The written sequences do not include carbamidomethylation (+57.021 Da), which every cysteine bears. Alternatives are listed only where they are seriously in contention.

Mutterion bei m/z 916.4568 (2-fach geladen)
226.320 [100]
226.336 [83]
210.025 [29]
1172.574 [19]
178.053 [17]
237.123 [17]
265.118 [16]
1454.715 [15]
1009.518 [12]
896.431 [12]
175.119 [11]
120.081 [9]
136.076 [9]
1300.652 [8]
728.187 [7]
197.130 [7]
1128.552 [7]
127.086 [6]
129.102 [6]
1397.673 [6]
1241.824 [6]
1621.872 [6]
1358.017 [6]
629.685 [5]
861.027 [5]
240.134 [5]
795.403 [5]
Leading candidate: TYLGPQYLTLMDNFR (99%)
Mods: none | Precursor error: +0.9 ppm | Bonds covered: 8 of 14 | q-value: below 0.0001 | Species: Rattus norvegicus | Neutral mass: 1830.899 Da
Matched peaks:
y1	175.119
y7	896.431
y8	1009.518
y9	1172.574
y10	1300.652
y11	1397.673
y12	1454.715
b2	265.118
a2	237.123
Imm-F	120.081
Imm-Y	136.076

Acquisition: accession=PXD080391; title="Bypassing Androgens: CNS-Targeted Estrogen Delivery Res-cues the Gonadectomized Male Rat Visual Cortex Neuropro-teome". The specimen is from Rattus norvegicus. Sample details: strain: Brown Norway; material: visual cortex. Peptides were generated by digestion with trypsin. Measurements were performed with Orbitrap Exploris 480 as the instrument.